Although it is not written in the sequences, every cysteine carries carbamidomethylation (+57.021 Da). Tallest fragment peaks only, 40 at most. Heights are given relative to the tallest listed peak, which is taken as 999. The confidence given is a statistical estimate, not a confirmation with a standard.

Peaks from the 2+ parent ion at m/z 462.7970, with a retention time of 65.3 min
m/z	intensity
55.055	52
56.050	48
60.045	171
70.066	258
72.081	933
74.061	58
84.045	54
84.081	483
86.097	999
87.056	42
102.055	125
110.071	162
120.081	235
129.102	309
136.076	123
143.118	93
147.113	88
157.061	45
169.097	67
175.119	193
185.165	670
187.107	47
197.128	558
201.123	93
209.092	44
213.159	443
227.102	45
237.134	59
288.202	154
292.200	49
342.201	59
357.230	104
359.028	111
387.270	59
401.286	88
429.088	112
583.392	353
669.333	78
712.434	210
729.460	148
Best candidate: LVEPVVLR
Probability: 98%
Formula: C43H77N11O11; Calculated mass: 923.5804 Da; Backbone bonds with an ion: 5 of 7; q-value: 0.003; Protein: Small subunit ribosomal protein S16 (CNAG_03780, J9VFY8); Protein positions: 35-42; Peptide ends: one end was not made by the enzyme
Fragment assignments:
55.055	52	?
56.050	48	?
60.045	171	?
70.066	258	Imm-P
72.081	933	Imm-V
74.061	58	?
84.045	54	Imm-E-H2O
84.081	483	?
86.097	999	Imm-L/I
87.056	42	?
102.055	125	Imm-E
110.071	162	?
120.081	235	?
129.102	309	?
136.076	123	?
143.118	93	?
147.113	88	?
157.061	45	?
169.097	67	?
175.119	193	y1
185.165	670	a2
187.107	47	?
197.128	558	int PV
201.123	93	?
209.092	44	int EP-H2O
213.159	443	b2
227.102	45	int EP
237.134	59	?
288.202	154	y2
292.200	49	y5(2+)
342.201	59	b3
357.230	104	?
359.028	111	?
387.270	59	y3
401.286	88	?
429.088	112	?
583.392	353	y5
669.333	78	?
712.434	210	y6
729.460	148	?

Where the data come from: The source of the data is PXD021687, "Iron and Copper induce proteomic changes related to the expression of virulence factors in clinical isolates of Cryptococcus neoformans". Species of origin: Cryptococcus neoformans VNI. Conditions of this sample: strain: clinical isolate 2807 (VNI); material: cytoplasmic protein extract of yeast cells; medium: minimal medium. The proteins had been digested by trypsin. Instrument used: Q Exactive HF.